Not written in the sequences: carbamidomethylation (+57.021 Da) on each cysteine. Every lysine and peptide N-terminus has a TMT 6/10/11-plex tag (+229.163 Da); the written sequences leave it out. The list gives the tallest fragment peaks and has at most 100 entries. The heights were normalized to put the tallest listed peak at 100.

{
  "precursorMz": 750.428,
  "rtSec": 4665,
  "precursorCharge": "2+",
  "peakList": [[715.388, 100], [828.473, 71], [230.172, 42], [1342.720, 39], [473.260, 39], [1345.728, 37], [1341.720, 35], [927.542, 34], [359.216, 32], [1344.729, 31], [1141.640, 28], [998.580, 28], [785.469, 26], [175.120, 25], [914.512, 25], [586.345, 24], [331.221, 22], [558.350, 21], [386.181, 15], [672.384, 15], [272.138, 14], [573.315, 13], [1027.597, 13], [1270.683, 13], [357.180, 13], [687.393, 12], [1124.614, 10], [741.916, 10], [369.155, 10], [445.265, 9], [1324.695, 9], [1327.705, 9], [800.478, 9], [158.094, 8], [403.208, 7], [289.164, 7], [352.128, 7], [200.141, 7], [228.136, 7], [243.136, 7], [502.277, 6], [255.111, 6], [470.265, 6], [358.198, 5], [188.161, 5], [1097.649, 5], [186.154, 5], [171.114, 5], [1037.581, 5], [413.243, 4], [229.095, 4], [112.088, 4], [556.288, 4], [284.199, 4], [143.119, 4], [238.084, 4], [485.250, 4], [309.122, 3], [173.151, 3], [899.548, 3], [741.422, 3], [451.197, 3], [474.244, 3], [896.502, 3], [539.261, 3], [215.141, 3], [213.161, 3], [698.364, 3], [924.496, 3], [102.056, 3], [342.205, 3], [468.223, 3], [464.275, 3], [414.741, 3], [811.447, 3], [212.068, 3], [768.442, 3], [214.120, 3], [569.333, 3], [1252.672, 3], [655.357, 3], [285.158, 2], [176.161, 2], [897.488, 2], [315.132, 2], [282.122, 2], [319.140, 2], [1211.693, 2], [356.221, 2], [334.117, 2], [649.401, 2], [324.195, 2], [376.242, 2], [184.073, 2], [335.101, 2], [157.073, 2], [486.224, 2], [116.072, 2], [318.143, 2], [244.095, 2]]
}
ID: ENIEIVAVNNR, firm, 99%
Modifications: only the fixed ones; Theoretical neutral mass: 1498.8306 Da; Cleavages seen: 10 of 10; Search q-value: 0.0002; From protein: Glyceraldehyde-3-phosphate dehydrogenase (Dhaf_2781, B8FX86); Protein's organism: Desulfitobacterium hafniense; Residues the ladder does not order: none
Ions assigned:
102.056 imm. E
112.088 imm. R-NH3
143.119 int. VA-CO
158.094 y1-NH3
171.114 int. VA
175.120 y1
200.141 int. NI-CO
213.161 int. IV
214.120 int. VN
215.141 int. IE-CO
228.136 int. NI
229.095 int. NN
230.172 whole tag
243.136 int. IE
272.138 y2-NH3
284.199 int. IVA
285.158 int. AVN
289.164 y2
324.195 int. EIV-H2O
331.221 a1
342.205 int. EIV
356.221 int. IEI
357.180 int. NIE
359.216 b1
386.181 y3-NH3
403.208 y3
413.243 int. EIVA
445.265 a2
470.265 int. NIEI
473.260 b2
485.250 y4-NH3
502.277 y4
556.288 y5-NH3
558.350 a3
573.315 y5
586.345 b3
655.357 y6-NH3
672.384 y6
687.393 a4
698.364 b4-NH3
715.388 b4
741.422 prec-H2O^2
741.916 prec-NH3^2
768.442 y7-NH3
785.469 y7
800.478 a5
811.447 b5-NH3
828.473 b5
896.502 y8-H2O
897.488 y8-NH3
899.548 a6
914.512 y8
927.542 b6
998.580 b7
1027.597 y9
1097.649 b8
1124.614 y10-NH3
1141.640 y10
1211.693 b9

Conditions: In terms of species, the sample is from Desulfitobacterium hafniense DCB-2. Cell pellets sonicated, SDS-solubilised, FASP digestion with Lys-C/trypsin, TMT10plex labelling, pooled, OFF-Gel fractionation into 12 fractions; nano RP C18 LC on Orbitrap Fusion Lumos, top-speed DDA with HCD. Sample conditions: strain: DCB-2; material: cells; extract: OFF-Gel peptide fraction; fraction: 02. Peptides were produced with trypsin as the protease. Instrument and fragmentation method: Orbitrap Fusion Lumos, HCD.